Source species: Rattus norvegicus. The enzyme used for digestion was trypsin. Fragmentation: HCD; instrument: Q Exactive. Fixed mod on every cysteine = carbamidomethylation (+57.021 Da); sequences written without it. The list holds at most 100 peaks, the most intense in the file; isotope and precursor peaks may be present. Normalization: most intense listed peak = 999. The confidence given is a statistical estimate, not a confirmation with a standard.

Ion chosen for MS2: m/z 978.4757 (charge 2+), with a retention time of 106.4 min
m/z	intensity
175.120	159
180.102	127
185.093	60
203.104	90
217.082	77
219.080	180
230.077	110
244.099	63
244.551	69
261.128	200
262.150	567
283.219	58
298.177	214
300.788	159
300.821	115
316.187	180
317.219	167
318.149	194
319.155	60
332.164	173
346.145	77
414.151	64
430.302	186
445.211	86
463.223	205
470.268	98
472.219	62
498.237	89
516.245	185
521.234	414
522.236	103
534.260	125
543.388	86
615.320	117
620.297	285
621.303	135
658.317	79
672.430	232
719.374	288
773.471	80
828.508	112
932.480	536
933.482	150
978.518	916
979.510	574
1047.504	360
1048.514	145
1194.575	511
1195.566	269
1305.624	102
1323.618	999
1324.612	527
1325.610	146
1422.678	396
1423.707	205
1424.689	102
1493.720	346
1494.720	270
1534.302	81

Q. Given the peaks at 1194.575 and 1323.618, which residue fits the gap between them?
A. The residue matching the gap of 129.043 is glutamate (E), residue mass 129.043.

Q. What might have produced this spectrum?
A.
1. TTIM[Oxidation]AVEFDGGVVVGSDSR 0.99

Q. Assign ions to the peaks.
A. y1 at 175.120 | b2-H2O at 185.093 | b2 at 203.104 | internal M[Oxidation]A at 219.080 | internal DGG at 230.077 | internal IM[Oxidation] at 261.128 | y2 at 262.150 | b3-H2O at 298.177 | b3 at 316.187 | internal M[Oxidation]AV at 318.149 | internal M[Oxidation]AV 13C at 319.155 | internal IM[Oxidation]A at 332.164 | b4-H2O at 445.211 | b4 at 463.223 | b5-H2O at 516.245 | y5 at 521.234 | y5 13C at 522.236 | b5 at 534.260 | b6-H2O at 615.320 | y6 at 620.297 | y6 13C at 621.303 | y7 at 719.374 | y10 at 932.480 | y10 13C at 933.482 | y11 at 1047.504 | y11 13C at 1048.514 | y12 at 1194.575 | y13-H2O at 1305.624 | y13 at 1323.618 | y13 13C at 1324.612 | y13 13C2 at 1325.610 | y14 at 1422.678 | y15 at 1493.720 | y15 13C at 1494.720